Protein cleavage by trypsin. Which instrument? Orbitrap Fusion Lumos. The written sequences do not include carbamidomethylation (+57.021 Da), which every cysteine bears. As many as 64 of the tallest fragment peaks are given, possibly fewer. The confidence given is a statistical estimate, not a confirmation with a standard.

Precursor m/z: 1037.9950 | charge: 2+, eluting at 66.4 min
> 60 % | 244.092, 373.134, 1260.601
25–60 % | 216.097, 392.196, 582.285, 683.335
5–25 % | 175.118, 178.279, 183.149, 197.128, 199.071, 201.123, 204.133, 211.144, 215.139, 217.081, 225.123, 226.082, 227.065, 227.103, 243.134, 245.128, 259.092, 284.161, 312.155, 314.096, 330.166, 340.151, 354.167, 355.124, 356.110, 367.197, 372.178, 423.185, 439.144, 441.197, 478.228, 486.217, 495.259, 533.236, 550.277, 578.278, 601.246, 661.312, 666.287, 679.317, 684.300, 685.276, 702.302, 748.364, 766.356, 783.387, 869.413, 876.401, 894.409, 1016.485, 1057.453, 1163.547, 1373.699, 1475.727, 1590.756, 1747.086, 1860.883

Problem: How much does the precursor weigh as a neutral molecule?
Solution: Take the m/z, subtract 1.00728, multiply what remains by 2, and you get 2073.975 Da.

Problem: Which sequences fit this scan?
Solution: NEEIDTIPFFWTSQYGK
Match confidence: 0.99

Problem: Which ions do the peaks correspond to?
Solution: y2 = 204.13, y3 = 367.20, y4 = 495.26, y5 = 582.29, y6 = 683.34, y7 = 869.41, y8 = 1016.49, y9 = 1163.55, y10 = 1260.60, y11 = 1373.70, b2 = 244.09, b3 = 373.13, b4 = 486.22, b5 = 601.25, y4-17 = 478.23, b2-18 = 226.08, b2-17 = 227.07, b3-18 = 355.12, b3-17 = 356.11, b8-18 = 894.41, a2 = 216.10, internal IP-28 = 183.15, internal TI-18 = 197.13, internal DT-18 = 199.07, internal IP = 211.14, internal TI = 215.14, internal DT = 217.08, internal EI-18 = 225.12, internal EI = 243.13, internal PF = 245.13, internal EE = 259.09, internal IDT-18 = 312.16, internal IDT = 330.17, internal EEI-18 = 354.17, internal EEI = 372.18, internal PFF = 392.20, internal PFFW = 578.28, internal PFFWTS = 766.36

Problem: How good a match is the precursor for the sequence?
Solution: Error +3.4 ppm vs. calculated m/z 1037.9915.

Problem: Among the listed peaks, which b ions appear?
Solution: b2, b3, b4 and b5.